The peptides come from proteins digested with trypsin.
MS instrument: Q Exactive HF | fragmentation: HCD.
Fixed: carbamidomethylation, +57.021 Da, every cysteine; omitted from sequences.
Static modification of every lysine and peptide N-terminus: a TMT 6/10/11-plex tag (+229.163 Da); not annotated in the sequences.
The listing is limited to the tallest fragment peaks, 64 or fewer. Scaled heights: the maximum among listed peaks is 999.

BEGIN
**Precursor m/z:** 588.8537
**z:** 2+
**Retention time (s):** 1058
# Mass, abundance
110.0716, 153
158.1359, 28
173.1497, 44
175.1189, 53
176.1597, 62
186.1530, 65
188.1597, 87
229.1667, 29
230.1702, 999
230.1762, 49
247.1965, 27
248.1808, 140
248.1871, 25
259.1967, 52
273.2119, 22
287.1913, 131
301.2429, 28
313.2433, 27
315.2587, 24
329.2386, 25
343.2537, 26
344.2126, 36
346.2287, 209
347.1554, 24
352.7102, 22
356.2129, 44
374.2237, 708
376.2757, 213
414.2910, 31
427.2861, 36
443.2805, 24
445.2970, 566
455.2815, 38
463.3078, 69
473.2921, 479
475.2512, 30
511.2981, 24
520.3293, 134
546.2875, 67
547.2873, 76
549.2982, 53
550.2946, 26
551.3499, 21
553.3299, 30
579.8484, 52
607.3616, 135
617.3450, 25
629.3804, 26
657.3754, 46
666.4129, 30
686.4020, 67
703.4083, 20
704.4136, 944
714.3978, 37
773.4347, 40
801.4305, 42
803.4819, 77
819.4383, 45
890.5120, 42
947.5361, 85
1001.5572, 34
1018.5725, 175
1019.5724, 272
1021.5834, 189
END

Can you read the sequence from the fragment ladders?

Precursor at m/z 588.8537 and 2+, hence neutral mass 1175.693 Da.

y series, C-terminal residue first, counted from water plus a proton (19.018):
y1 376.2757: +357.2579 = K(+229.16)
y2 463.3078: +87.0321 = S
y3 520.3293: +57.0215 = G
y4 607.3616: +87.0323 = S
y5 704.4136: +97.0520 = P
y6 803.4819: +99.0683 = V
y7 890.5120: +87.0301 = S
Delta mass, final y ion to intact peptide (MH+): 286.19 = G with the terminal +229.16

The b series is read from the N-terminus and starts from a proton (1.007):
b1 287.1913: +286.1840 = G with the terminal +229.16
b2 374.2237: +87.0324 = S
b3 473.2921: +99.0684 = V
b5 657.3754: +184.0833 = a gap (could be P + S, in either order)
b6 714.3978: +57.0224 = G
b7 801.4305: +87.0327 = S
What is left from the last b ion to MH+ less water: 357.26 = K(+229.16)

Calculated mass 1175.692 Da; matched peptide GSVPSGSK.

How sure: 99%
What each peak is: y1 (376.2757), y2 (463.3078), y3 (520.3293), y4 (607.3616), y5 (704.4136), y5^2 (352.7102), y6 (803.4819), y7 (890.5120), b1 (287.1913), b2 (374.2237), b3 (473.2921), b5 (657.3754), b6 (714.3978), b7 (801.4305), y5-18 (686.4020), b2-18 (356.2129), b3-18 (455.2815), a1 (259.1967), a2 (346.2287), a3 (445.2970), a5 (629.3804), a7 (773.4347), parent-18^2 (579.8484), intact tag (230.1702)